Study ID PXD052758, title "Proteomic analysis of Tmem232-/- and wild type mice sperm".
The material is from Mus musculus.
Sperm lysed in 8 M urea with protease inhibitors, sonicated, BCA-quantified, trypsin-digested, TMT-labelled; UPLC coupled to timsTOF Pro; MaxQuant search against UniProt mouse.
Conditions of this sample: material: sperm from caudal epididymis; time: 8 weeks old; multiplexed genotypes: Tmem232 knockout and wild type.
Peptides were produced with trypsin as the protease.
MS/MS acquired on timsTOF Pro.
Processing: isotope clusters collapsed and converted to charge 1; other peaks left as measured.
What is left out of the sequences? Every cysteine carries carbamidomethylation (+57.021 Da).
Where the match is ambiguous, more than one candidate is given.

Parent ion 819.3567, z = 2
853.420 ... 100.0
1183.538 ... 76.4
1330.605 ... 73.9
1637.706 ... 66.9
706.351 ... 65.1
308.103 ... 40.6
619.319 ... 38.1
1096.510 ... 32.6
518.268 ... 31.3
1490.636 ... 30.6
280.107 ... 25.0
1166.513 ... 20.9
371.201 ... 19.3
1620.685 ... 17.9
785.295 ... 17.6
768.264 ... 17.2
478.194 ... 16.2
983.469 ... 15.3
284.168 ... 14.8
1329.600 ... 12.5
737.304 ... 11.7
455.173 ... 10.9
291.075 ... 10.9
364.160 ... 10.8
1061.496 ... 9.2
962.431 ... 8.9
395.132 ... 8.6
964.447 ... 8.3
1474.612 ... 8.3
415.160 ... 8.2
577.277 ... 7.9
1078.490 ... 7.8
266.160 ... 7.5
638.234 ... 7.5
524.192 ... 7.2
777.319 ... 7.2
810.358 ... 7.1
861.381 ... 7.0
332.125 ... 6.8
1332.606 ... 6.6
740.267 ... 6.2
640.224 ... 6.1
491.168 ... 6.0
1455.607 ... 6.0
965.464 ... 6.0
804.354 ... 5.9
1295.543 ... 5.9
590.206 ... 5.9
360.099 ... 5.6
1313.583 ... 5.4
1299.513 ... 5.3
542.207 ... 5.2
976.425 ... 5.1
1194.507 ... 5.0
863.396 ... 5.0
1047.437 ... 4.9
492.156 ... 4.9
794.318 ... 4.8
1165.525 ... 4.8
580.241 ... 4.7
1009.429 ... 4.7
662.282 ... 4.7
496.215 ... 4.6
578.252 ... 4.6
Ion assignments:
284.168,y2 +HK
371.201,y3 +S
518.268,y4 +F
619.319,y5 +T
706.351,y6 +S
853.420,y7 +F
1096.510,y9 +NE
1183.538,y10 +S
1330.605,y11 +F
1490.636,y12 +C
308.103,b2 +FC
455.173,b3 +F
542.207,b4 +S
785.295,b6 +NE
266.160,y2-H2O
964.447,y8-H2O
1078.490,y9-H2O
1165.525,y10-H2O
1166.513,y10-NH3
1313.583,y11-NH3
524.192,b4-H2O
638.234,b5-H2O
768.264,b6-NH3
737.304,b12-H2O++
280.107,a2
810.358,precursor-H2O++
1637.706,precursor
478.194,internal FSNE
Best hit: FCFSNEFSTFSHK (very high, 99%)
Share of listed intensity explained: 75%
Cleavages seen: 10 of 12
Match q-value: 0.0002
Protein match: Transmembrane emp24 domain-containing protein 3 (Tmed3, Q78IS1)
Position in protein: 104-116
Species: Mus musculus
Stretches of unproven order: N5-E6, H12-K13